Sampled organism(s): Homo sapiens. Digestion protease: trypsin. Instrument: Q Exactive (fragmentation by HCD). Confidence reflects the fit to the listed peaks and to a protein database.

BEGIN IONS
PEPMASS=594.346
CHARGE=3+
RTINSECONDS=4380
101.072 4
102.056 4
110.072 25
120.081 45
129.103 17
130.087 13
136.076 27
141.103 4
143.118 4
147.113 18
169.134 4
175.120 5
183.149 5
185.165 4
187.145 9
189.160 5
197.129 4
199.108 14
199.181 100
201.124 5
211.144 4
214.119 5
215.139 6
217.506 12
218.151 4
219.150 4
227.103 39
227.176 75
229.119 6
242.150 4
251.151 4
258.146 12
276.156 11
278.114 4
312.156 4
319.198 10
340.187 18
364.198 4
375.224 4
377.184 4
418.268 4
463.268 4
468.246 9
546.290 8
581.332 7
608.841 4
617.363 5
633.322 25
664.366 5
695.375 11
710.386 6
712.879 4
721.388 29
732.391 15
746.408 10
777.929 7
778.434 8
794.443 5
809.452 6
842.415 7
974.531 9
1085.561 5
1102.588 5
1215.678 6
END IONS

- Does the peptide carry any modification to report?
  Yes, specifically a diglycine remnant of ubiquitin on K8.

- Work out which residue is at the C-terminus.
  Residue: lysine (K).

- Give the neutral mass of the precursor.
  Computed: 1780.016 Da. Method: (m/z − 1.00728) × 3.

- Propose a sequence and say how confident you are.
  IIIPEIQK[+114.0429]VSGNVEK
Posterior probability: 99%

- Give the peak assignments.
  y1 = 147.11; y2 = 276.16; y3 = 375.22; y5 = 546.29; y6 = 633.32; y7 = 732.39; y8 = 974.53; y9 = 1102.59; y10 = 1215.68; y12++ = 721.39; y13++ = 777.93; b2 = 227.18; y1-H2O = 129.10; y1-NH3 = 130.09; y2-H2O = 258.15; y9-NH3 = 1085.56; y12-NH3++ = 712.88; b14-NH3++ = 809.45; a2 = 199.18; internal-IP-CO = 183.15; internal-PE-CO = 199.11; internal-VE-CO = 201.12; internal-IP = 211.14; internal-NV = 214.12; internal-PE = 227.10; internal-VE = 229.12; internal-IQ = 242.15; internal-IPE = 340.19; internal-PEIQ = 468.25; internal-PEIQK[+114.0429] = 710.39; immonium Q = 101.07; immonium E = 102.06; y13++ iso1 = 778.43
Probably mixed in: VAGHSLGYGFVNYVTAK/3 at m/z 594.98, with y2 = 218.15; y3 = 319.20; y4 = 418.27; y5 = 581.33; y6 = 695.38; y7 = 794.44; b9 = 842.42